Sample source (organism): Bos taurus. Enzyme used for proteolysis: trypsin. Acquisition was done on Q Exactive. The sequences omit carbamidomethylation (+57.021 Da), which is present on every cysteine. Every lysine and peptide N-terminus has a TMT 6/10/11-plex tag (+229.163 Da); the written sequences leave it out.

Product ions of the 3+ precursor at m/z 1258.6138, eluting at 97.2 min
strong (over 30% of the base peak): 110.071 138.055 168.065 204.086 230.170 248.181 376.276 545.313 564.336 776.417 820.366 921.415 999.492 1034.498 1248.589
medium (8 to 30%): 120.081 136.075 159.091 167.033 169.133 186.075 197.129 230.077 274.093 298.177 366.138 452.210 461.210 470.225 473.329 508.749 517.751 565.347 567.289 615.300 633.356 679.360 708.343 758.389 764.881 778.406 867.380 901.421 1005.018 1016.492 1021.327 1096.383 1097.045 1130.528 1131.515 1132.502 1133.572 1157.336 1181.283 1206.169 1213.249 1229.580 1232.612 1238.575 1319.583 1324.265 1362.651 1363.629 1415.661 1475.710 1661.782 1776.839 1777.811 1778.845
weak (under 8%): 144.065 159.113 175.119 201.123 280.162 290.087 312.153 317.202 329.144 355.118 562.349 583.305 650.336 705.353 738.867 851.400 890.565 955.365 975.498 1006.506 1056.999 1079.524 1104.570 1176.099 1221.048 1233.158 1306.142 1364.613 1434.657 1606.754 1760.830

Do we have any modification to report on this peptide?
Yes. To be listed: deamidation on N27.

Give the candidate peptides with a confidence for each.
SLDCDTLVDNISVDPVTGDLWVGCHPN[+0.9840]GMK, firm

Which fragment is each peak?
564.336 [y3]; 776.417 [y5]; 230.170 [cleaved tag]; 545.313 [b3]; 820.366 [b5]; 376.276 [y1]; 1034.498 [b7]; 921.415 [b6]; 110.071 [imm H]; 999.492 [y16^2]; 1248.589 [b9]; 1133.572 [b8]; 1776.839 [b14]; 1362.651 [b10]; 679.360 [y4]; 1130.528 [y8]; 1475.710 [b11]; 764.881 [y11^2]; 169.133 [internal-PV-CO]; 159.091 [imm W]; 1229.580 [y9]; 230.077 [internal-DN]; 708.343 [y10^2]; 470.225 [internal-PVTGD]; 1016.492 [b7-H2O]; 197.129 [internal-PV]; 298.177 [internal-PVT]; 1415.661 [y10]; 901.421 [y14^2]; 615.300 [y9^2]; 1006.506 [a7]; 1056.999 [y17^2]; 317.202 [b1]; 329.144 [internal-VDN]; 312.153 [internal-VDP]; 1606.754 [y27-NH3^2]; 201.123 [internal-IS]; 355.118 [internal-GCH]; 705.353 [b4]; 583.305 [internal-PVTGDL]; 280.162 [internal-PVT-H2O]

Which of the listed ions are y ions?
y1, y3, y4, y5, y8, y9, y10, y11, y14, y16 and y17.

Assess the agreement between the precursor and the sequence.
The calculated m/z is 1258.6124, so the error is +1.1 ppm.

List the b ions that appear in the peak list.
b1, b3, b4, b5, b6, b7, b8, b9, b10, b11 and b14.

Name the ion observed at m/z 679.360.
The ion y4 accounts for m/z 679.360: the last 4 residues (NGMK), charge 1+.